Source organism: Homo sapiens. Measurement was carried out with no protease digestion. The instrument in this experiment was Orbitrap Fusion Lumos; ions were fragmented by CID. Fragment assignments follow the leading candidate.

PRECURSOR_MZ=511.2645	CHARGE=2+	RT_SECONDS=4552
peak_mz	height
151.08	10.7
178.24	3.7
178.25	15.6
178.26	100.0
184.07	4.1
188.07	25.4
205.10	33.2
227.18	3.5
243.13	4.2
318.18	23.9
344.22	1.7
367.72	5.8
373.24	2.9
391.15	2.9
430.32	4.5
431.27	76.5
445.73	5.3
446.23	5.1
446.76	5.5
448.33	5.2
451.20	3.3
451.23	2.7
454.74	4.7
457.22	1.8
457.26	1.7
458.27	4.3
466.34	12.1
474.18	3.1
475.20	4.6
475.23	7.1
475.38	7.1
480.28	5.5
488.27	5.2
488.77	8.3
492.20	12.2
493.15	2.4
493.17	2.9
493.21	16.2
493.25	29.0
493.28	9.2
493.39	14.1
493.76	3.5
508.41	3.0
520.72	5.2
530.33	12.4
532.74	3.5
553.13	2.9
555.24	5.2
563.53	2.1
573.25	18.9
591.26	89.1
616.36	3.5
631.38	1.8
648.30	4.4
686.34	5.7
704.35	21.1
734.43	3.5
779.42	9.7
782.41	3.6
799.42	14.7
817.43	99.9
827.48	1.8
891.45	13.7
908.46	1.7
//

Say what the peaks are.
205.10 y1 +W | 318.18 y2 +I | 431.27 y3 +L | 530.33 y4 +V | 631.38 y5 +T | 391.15 b4 | 492.20 b5 +T | 591.26 b6 +V | 704.35 b7 +L | 817.43 b8 +I | 474.18 b5-H2O | 573.25 b6-H2O | 686.34 b7-H2O | 799.42 b8-H2O | 227.18 internal LI

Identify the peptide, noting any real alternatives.
SSDTTVLIW 99%

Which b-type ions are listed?
b4, b5, b6, b7 and b8.

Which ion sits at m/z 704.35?
The signal at m/z 704.35 is annotated b7: the first 7 residues (SSDTTVL), charge 1+.

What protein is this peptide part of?
Transducin beta-like protein 2 (TBL2, Q9Y4P3), residues 207 to 215.